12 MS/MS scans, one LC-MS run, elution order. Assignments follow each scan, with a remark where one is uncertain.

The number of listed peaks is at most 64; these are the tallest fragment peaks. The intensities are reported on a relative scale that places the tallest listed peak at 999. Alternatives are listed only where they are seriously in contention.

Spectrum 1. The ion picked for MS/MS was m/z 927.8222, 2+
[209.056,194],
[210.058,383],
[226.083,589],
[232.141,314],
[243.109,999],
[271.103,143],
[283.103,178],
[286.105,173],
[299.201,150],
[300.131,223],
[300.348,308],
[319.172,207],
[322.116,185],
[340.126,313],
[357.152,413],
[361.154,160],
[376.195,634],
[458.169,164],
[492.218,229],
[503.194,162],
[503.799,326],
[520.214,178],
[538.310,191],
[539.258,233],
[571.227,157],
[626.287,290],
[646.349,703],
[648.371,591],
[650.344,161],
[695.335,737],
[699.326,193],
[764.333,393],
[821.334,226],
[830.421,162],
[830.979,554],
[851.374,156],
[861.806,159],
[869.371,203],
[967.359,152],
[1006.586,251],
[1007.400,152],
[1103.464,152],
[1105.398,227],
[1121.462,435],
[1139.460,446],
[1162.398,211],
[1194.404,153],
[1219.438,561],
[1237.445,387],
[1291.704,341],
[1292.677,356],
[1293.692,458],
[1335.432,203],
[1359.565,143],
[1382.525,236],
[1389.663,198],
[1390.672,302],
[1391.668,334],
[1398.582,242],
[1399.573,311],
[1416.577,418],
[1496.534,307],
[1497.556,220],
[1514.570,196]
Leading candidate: NQGGYGGSS[Phospho]SSS[Phospho]SYGSGR (prob. 25%); alternatively NQGGYGGS[Phospho]SSSS[Phospho]SYGSGR (prob. 20%); alternatively NQGGYGGSS[Phospho]S[Phospho]SSSYGSGR (prob. 10%); alternatively NQGGYGGS[Phospho]SS[Phospho]SSSYGSGR (prob. 10%)
The site of the modification is ambiguous.
Annotation under the best match: 226.083 = b2-NH3, 232.141 = y2, 243.109 = b2, 283.103 = b3-NH3, 300.131 = b3, 319.172 = y3, 340.126 = b4-NH3, 357.152 = b4, 376.195 = y4, 492.218 = a5, 503.194 = b5-NH3, 520.214 = b5, 539.258 = y5, 626.287 = y6, 861.806 = y17-H2O++, 869.371 = y9-H3PO4, 967.359 = y9, 1237.445 = y13-H3PO4, 1335.432 = y13, 1514.570 = y16-H3PO4

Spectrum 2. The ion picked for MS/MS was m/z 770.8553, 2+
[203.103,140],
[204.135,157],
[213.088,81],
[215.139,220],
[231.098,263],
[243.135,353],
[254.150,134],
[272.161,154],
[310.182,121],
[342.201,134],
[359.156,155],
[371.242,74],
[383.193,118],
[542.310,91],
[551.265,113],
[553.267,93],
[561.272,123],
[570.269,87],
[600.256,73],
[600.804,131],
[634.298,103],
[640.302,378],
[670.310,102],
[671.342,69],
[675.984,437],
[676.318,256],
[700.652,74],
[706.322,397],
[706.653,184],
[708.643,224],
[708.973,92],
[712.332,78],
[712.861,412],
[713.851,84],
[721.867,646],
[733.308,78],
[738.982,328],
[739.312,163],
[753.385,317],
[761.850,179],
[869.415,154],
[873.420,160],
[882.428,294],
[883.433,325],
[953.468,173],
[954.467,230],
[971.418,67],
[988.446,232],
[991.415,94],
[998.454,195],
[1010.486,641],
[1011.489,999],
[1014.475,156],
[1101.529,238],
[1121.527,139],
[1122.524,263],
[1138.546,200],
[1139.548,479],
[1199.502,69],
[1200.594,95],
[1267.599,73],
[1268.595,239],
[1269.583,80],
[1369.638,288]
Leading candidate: ELVLDNSRS[Phospho]NEGK (prob. 60%); alternatively ELVLDNS[Phospho]RSNEGK (prob. 40%)
The site of the modification is ambiguous.
Taxon: Homo sapiens
Annotation under the best match: 204.135 = y2, 215.139 = a2, 243.135 = b2, 342.201 = b3, 551.265 = y10-H3PO4++, 600.256 = y10++, 600.804 = y11-H3PO4++, 721.867 = precursor-H3PO4++, 753.385 = b7-H2O, 761.850 = precursor-H2O++, 873.420 = y8-H3PO4, 988.446 = y9-H3PO4, 1101.529 = y10-H3PO4, 1199.502 = y10, 1200.594 = y11-H3PO4

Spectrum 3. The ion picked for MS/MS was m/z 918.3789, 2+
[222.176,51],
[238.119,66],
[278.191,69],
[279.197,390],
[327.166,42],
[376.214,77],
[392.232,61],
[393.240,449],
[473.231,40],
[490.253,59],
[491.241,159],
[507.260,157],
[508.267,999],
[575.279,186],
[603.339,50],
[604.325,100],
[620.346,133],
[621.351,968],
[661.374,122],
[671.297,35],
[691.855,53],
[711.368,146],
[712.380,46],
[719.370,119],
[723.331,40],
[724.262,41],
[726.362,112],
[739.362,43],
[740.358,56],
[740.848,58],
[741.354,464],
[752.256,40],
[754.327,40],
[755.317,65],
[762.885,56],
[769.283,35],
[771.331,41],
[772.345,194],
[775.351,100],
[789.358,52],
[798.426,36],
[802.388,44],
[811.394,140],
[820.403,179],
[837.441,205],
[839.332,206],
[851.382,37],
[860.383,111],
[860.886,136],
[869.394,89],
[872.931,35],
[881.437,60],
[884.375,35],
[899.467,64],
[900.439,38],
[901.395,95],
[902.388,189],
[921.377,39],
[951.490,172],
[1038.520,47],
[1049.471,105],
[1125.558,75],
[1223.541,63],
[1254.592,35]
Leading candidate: TSS[Phospho]KESSPIPS[Phospho]PTSDR (prob. 70%); alternatively T[Phospho]SSKESSPIPS[Phospho]PTSDR (prob. 25%)
The site of the modification is ambiguous.
Taxon: Homo sapiens
Annotation under the best match: 575.279 = y5, 691.855 = y13-H3PO4++, 724.262 = y6-H2O, 740.848 = y13++, 741.354 = y7-H3PO4, 769.283 = b7-H2O, 775.351 = y14-H3PO4++, 839.332 = y7, 869.394 = precursor-H3PO4++, 951.490 = y9-H3PO4, 1038.520 = y10-H3PO4, 1049.471 = y9, 1125.558 = y11-H3PO4, 1223.541 = y11, 1254.592 = y12-H3PO4

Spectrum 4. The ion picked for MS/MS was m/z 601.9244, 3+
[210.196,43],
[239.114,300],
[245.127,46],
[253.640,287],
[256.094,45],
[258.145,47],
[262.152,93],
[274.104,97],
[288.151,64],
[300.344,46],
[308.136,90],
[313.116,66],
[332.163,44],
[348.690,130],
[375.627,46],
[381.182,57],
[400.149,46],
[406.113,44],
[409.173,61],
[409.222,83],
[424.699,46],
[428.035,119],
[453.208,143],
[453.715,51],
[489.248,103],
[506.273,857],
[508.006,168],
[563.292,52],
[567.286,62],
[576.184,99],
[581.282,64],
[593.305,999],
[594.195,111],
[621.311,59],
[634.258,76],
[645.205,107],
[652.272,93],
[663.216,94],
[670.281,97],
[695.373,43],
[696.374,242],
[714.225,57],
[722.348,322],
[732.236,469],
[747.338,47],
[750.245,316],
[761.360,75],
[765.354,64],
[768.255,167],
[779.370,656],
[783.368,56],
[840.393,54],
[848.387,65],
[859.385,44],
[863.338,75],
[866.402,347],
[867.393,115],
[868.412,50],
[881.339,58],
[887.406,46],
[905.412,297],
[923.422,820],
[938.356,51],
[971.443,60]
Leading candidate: THS[Phospho]TSSSLGSGESPFSR (prob. 95%)
Mods: phosphorylation on S3
Calculated monoisotopic mass: 1802.7472 Da
Share of listed intensity explained: 75%
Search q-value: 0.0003
Taxon: Homo sapiens
Residues the ladder does not order: T1-H2, T4-S5, S16-R17
Annotation: 239.114 = b2, 245.127 = y2-NH3, 253.640 = y4++, 256.094 = int(SGE-H2O), 258.145 = int(SLG), 262.152 = y2, 274.104 = int(SGE), 288.151 = y5-H2O++, 308.136 = b3-H3PO4, 332.163 = int(SPF), 375.627 = b7-H2O++, 381.182 = y7-H2O++, 406.113 = b3, 409.222 = y3, 424.699 = y8-H2O++, 453.208 = y9-H2O++, 489.248 = y4-NH3, 506.273 = y4, 576.184 = b5-H2O, 593.305 = y5, 594.195 = b5, 663.216 = b6-H2O, 670.281 = b7-H3PO4, 722.348 = y6, 750.245 = b7-H2O, 761.360 = y7-H2O, 768.255 = b7, 779.370 = y7, 783.368 = b8-H3PO4, 840.393 = b9-H3PO4, 848.387 = y8-H2O, 863.338 = b8-H2O, 866.402 = y8, 881.339 = b8, 905.412 = y9-H2O, 923.422 = y9, 938.356 = b9

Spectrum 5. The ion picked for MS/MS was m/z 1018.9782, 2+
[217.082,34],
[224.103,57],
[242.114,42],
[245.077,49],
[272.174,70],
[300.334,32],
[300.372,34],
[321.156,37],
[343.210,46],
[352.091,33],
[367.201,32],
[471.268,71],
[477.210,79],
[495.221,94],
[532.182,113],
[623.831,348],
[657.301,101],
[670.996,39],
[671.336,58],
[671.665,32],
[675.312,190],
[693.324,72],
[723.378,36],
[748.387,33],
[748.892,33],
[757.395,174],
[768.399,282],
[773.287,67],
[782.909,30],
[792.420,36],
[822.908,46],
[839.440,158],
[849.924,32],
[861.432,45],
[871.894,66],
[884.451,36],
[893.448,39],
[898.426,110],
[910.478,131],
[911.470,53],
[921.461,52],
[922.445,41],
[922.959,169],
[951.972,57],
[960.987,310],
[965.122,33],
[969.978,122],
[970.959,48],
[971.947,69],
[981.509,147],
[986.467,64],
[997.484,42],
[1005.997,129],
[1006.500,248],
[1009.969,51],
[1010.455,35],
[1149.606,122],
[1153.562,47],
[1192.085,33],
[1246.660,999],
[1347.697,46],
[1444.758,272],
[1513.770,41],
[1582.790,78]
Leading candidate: GPSPSS[Phospho]PTPPAAAAPAEQAPR (prob. 98%)
Mods: phosphorylation on S6
Calculated monoisotopic mass: 2035.9364 Da
Share of listed intensity explained: 58%
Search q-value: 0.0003
Taxon: Homo sapiens
Residues the ladder does not order: G1-S3, P4-S6, P10-A11, P15-E17, P20-R21
Annotation: 224.103 = b3-H2O, 242.114 = b3, 272.174 = y2, 321.156 = b4-H2O, 343.210 = y3, 352.091 = int(PSS[Phospho]), 367.201 = int(TPPA), 471.268 = y4, 495.221 = b6-H3PO4, 623.831 = y13++, 693.324 = b8-H3PO4, 757.395 = y16-H3PO4++, 768.399 = y7, 773.287 = b8-H2O, 839.440 = y8, 893.448 = y9-NH3, 898.426 = y18++, 910.478 = y9, 969.978 = precursor-H3PO4++, 981.509 = y10, 1009.969 = precursor-H2O++, 1010.455 = precursor-NH3++, 1149.606 = y12, 1246.660 = y13, 1347.697 = y14, 1444.758 = y15, 1513.770 = y16-H3PO4

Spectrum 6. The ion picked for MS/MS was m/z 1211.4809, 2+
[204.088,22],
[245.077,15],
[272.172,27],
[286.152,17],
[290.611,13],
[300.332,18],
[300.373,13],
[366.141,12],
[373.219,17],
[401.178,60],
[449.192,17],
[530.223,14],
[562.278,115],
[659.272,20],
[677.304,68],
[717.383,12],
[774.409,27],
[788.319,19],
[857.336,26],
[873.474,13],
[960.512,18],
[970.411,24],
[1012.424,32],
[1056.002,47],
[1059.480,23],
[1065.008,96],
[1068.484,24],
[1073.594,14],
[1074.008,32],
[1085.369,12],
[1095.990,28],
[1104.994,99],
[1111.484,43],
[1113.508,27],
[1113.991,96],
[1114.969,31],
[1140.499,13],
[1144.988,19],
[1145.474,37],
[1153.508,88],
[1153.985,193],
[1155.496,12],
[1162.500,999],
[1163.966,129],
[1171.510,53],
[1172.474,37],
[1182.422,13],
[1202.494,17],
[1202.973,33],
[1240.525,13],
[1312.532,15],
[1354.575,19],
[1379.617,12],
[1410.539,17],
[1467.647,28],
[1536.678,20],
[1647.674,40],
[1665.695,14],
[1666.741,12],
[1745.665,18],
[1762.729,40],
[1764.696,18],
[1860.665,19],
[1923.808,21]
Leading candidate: REDEEES[Phospho]LNEVGYDDIGGC[Carbamidomethyl]R (prob. 99%)
Mods: phosphorylation on S7 and carbamidomethylation on C19
Calculated monoisotopic mass: 2420.9428 Da
Share of listed intensity explained: 57%
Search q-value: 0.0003
Taxon: Homo sapiens
Residues the ladder does not order: R1-E2, G12-D14, G17-R20
Annotation: 245.077 = int(ED), 286.152 = b2, 401.178 = b3, 449.192 = y4, 530.223 = b4, 562.278 = y5, 659.272 = b5, 677.304 = y6, 788.319 = b6, 857.336 = b7-H3PO4, 970.411 = b8-H3PO4, 1012.424 = y9, 1111.484 = y10, 1162.500 = precursor-H3PO4++, 1182.422 = b9, 1202.494 = precursor-H2O++, 1202.973 = precursor-NH3++, 1240.525 = y11, 1354.575 = y12, 1410.539 = b11, 1467.647 = y13, 1536.678 = y14-H3PO4, 1647.674 = b14-H3PO4, 1665.695 = y15-H3PO4, 1745.665 = b14, 1762.729 = b15-H3PO4, 1860.665 = b15, 1923.808 = y17-H3PO4

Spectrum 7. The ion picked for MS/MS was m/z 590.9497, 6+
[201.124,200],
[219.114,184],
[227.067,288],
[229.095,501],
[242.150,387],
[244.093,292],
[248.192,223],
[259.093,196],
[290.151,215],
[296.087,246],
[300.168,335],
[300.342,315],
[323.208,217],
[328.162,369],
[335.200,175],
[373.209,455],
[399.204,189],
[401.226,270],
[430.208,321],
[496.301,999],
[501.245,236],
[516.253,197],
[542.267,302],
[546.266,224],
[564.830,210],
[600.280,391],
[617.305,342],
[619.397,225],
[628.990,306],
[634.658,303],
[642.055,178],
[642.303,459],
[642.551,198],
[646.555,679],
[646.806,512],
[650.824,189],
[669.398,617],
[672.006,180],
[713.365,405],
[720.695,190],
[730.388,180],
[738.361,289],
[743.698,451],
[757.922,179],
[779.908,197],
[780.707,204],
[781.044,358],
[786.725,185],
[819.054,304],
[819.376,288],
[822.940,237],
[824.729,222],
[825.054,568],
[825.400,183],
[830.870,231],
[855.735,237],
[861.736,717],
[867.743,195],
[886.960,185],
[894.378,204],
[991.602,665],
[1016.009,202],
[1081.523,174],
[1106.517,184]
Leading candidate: GGNVFAALIQDQS[Phospho]EEEEEEEKHPPKPAKPEK (prob. 99%)
Mods: phosphorylation on S13
Calculated monoisotopic mass: 3539.6457 Da
Share of listed intensity explained: 41%
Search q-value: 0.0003
Taxon: Homo sapiens
Residues the ladder does not order: G1-N3, F5-A6, I9-S13, E19-K21, P23-K25, P26-K28, P29-K31
Annotation: 229.095 = b3, 242.150 = y4-H2O++, 290.151 = int(FAA), 300.168 = a4, 323.208 = int(PPK), 328.162 = b4, 335.200 = y6++, 373.209 = y3, 496.301 = y9++, 546.266 = b6, 564.830 = y10++, 600.280 = b7-NH3, 617.305 = b7, 619.397 = int(PPKPAK), 634.658 = y16+++, 669.398 = y6, 713.365 = b8-NH3, 720.695 = y18+++, 730.388 = b8, 757.922 = y13++, 886.960 = y15++, 991.602 = y9, 1016.009 = y17++

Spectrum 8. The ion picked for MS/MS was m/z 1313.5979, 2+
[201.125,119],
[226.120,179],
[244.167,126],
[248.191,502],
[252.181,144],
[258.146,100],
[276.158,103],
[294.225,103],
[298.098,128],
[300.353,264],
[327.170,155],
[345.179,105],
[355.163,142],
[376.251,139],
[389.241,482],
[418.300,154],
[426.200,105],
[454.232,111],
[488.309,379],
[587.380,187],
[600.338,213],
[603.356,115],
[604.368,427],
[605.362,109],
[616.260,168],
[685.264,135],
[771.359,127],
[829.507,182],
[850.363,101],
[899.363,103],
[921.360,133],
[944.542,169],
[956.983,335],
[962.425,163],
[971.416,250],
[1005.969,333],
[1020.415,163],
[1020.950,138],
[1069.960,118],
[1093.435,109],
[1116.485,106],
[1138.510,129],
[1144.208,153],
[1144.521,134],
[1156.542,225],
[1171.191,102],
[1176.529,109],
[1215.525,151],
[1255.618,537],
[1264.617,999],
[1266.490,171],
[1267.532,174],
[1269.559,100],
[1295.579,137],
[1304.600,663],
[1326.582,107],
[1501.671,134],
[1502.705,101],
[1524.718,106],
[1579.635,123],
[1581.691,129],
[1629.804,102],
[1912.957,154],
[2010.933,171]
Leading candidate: ESGVAGDPWKEETDT[Phospho]DLEVVLEK (prob. 45%); alternatively ESGVAGDPWKEET[Phospho]DTDLEVVLEK (prob. 45%)
The site of the modification is ambiguous.
Taxon: Homo sapiens
Annotation under the best match: 258.146 = y2-H2O, 276.158 = y2, 355.163 = b4-H2O, 389.241 = y3, 426.200 = b5-H2O, 488.309 = y4, 587.380 = y5, 616.260 = b7, 829.507 = y7, 850.363 = b16-H3PO4++, 899.363 = b16++, 944.542 = y8, 956.983 = y16-H3PO4++, 971.416 = b18-H3PO4++, 1005.969 = y16++, 1020.415 = b18++, 1020.950 = b19-H3PO4++, 1069.960 = b19++, 1138.510 = b11-H2O, 1156.542 = b11, 1264.617 = precursor-H3PO4++, 1304.600 = precursor-H2O++, 1501.671 = b14, 1581.691 = y13-H2O, 1629.804 = y14-H3PO4, 1912.957 = y16-H3PO4, 2010.933 = y16

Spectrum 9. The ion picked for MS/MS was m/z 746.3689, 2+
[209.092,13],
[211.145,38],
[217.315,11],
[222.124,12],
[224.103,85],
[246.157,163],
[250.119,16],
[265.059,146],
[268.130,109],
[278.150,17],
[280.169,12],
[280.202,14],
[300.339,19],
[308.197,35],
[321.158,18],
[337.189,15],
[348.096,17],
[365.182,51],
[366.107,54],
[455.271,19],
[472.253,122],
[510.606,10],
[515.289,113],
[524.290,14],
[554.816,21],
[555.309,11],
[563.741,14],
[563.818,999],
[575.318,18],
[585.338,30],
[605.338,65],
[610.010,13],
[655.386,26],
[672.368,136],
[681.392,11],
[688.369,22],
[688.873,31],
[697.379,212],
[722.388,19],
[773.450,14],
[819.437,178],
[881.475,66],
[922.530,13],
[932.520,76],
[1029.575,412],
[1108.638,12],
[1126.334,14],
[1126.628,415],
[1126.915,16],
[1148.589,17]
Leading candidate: S[Phospho]PTPPLFSLPEAR (prob. 80%); alternatively SPT[Phospho]PPLFSLPEAR (prob. 20%)
The site of the modification is ambiguous.
Taxon: Homo sapiens
Annotation under the best match: 211.145 = int(PL), 246.157 = y2, 265.059 = b2, 268.130 = b3-H3PO4, 308.197 = int(PPL), 348.096 = b3-H2O, 365.182 = b4-H3PO4, 366.107 = b3, 472.253 = y4, 515.289 = y9++, 554.816 = y10-H2O++, 555.309 = y10-NH3++, 563.818 = y10++, 575.318 = b6-H3PO4, 585.338 = y5, 605.338 = y11-H2O++, 655.386 = int(PPLFSL), 672.368 = y6, 697.379 = precursor-H3PO4++, 722.388 = b7-H3PO4, 819.437 = y7, 932.520 = y8, 1029.575 = y9, 1126.628 = y10

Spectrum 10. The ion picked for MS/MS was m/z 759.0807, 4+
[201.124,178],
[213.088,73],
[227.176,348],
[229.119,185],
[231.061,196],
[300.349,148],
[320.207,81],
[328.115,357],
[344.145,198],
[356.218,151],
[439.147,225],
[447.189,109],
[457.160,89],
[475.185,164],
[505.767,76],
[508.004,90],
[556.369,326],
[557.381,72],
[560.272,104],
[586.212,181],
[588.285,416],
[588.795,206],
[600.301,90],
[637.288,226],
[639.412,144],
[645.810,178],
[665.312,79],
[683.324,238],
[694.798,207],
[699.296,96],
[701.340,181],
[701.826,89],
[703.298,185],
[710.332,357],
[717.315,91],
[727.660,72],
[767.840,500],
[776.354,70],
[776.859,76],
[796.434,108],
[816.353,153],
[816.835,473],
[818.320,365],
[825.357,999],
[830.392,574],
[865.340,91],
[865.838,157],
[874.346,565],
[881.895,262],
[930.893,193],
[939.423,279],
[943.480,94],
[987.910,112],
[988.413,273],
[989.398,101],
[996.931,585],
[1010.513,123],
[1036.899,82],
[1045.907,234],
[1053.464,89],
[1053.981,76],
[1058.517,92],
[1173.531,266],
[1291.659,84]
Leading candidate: ILEPDDFLDDLDDEDYEEDT[Phospho]PKRR (prob. 99%)
Mods: phosphorylation on T20
Calculated monoisotopic mass: 3032.2812 Da
Share of listed intensity explained: 77%
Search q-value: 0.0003
Taxon: Homo sapiens
Residues the ladder does not order: P4-D6, D13-E14, Y16-T20, P21-R24
Annotation: 201.124 = int(LD-CO), 213.088 = int(PD), 227.176 = b2, 229.119 = int(LD), 231.061 = int(DD), 320.207 = y5-H3PO4++, 328.115 = int(PDD), 344.145 = int(LDD), 356.218 = b3, 457.160 = int(EPDD), 475.185 = int(PDDF), 556.369 = y4, 588.285 = y9-H3PO4++, 637.288 = y9++, 639.412 = y5-H3PO4, 645.810 = y10-H3PO4++, 665.312 = b6-H2O, 683.324 = b6, 694.798 = y10++, 703.298 = int(PDDFLD), 710.332 = y11-H3PO4++, 767.840 = y12-H3PO4++, 816.835 = y12++, 825.357 = y13-H3PO4++, 830.392 = b7, 865.340 = y13-H2O++, 865.838 = y13-NH3++, 874.346 = y13++, 881.895 = y14-H3PO4++, 930.893 = y14++, 939.423 = y15-H3PO4++, 943.480 = b8, 988.413 = y15++, 996.931 = y16-H3PO4++, 1036.899 = y16-H2O++, 1045.907 = y16++, 1053.464 = y17-H3PO4++, 1058.517 = b9, 1173.531 = b10

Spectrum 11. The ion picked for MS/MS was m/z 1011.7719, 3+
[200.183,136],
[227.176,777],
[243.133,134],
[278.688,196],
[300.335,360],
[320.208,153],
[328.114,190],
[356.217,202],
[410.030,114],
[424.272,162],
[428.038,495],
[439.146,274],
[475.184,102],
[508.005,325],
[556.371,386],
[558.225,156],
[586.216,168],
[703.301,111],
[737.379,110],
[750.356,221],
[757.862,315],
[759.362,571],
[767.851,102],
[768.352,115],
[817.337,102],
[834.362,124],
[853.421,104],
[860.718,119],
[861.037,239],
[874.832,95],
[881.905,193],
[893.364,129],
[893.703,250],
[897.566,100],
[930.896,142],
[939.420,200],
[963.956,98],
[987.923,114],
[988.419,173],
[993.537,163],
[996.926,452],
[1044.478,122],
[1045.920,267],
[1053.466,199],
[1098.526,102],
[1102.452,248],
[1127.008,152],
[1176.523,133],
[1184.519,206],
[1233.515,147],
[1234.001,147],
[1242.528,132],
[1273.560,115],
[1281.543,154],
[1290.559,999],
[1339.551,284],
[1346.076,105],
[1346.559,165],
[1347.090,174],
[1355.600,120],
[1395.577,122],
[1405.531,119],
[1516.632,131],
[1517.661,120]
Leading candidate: ILEPDDFLDDLDDEDYEEDT[Phospho]PKRR (prob. 99%)
Mods: phosphorylation on T20
Calculated monoisotopic mass: 3032.2812 Da
Share of listed intensity explained: 52%
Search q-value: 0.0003
Taxon: Homo sapiens
Residues the ladder does not order: P4-D5, D6-F7, L11-D15, Y16-D19, P21-R24
Annotation: 227.176 = b2, 243.133 = int(LE), 278.688 = y4++, 320.208 = y5-H3PO4++, 328.114 = int(PDD), 356.217 = b3, 475.184 = int(PDDF), 556.371 = y4, 703.301 = int(PDDFLD), 737.379 = y5, 767.851 = y12-H3PO4++, 768.352 = y12-H3PO4++ isotope, 881.905 = y14-H3PO4++, 893.364 = y21+++, 893.703 = y21+++ isotope, 930.896 = y14++, 939.420 = y15-H3PO4++, 988.419 = y15++, 996.926 = y16-H3PO4++, 1045.920 = y16++, 1053.466 = y17-H3PO4++, 1102.452 = y17++, 1127.008 = y18-H3PO4++, 1184.519 = y19-H3PO4++, 1233.515 = y19++, 1273.560 = y9, 1290.559 = y21-H3PO4++, 1339.551 = y21++, 1395.577 = y22-NH3++

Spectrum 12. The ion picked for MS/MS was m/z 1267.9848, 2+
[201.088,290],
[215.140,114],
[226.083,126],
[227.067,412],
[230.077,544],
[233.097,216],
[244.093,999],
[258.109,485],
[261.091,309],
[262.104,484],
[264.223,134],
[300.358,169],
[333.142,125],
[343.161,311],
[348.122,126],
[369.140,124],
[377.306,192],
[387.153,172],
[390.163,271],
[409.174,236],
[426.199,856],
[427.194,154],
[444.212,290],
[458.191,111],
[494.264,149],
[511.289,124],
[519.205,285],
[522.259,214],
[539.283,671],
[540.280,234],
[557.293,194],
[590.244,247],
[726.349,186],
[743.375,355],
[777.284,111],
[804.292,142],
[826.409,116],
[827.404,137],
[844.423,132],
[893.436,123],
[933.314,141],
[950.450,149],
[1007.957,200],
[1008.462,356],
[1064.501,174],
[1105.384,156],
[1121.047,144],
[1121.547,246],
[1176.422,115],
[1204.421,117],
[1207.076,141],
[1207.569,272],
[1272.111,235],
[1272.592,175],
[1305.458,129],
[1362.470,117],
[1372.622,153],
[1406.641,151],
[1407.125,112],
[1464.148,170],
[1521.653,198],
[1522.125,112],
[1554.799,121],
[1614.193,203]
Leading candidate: DNLTLWTSDS[Phospho]AGEEC[Carbamidomethyl]DAAEGAEN (prob. 80%); alternatively DNLTLWTS[Phospho]DSAGEEC[Carbamidomethyl]DAAEGAEN (prob. 15%)
The site of the modification is ambiguous.
Taxon: Homo sapiens
Annotation under the best match: 201.088 = int(AE), 215.140 = int(LT), 230.077 = b2, 244.093 = y2-H2O, 258.109 = int(AGE), 262.104 = y2, 333.142 = y3, 343.161 = b3, 387.153 = int(AGEE), 390.163 = y4, 426.199 = b4-H2O, 444.212 = b4, 519.205 = y5, 539.283 = b5-H2O, 557.293 = b5, 590.244 = y6, 726.349 = b6-NH3, 743.375 = b6, 826.409 = b7-H2O, 827.404 = b7-NH3, 844.423 = b7, 1176.422 = y11-H2O, 1305.458 = y13-NH3, 1372.622 = b13-H3PO4

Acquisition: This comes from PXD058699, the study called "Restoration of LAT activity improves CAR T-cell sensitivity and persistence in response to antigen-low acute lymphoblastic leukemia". The sample was sourced from Homo sapiens. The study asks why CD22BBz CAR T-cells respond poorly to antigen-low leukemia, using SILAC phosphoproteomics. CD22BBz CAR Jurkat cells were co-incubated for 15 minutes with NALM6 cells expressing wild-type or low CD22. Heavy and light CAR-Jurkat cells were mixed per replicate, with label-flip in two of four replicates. Recorded for this sample: strain: Jurkat (CD22BBz CAR clone) co-incubated with NALM6; material: cells; time: 15 min co-incubation; extract: phosphopeptides (TiO2 and Fe-NTA enrichment); fraction: high pH fraction 6. The protease used was trypsin. Instrument: Q Exactive HF-X (fragmentation by HCD).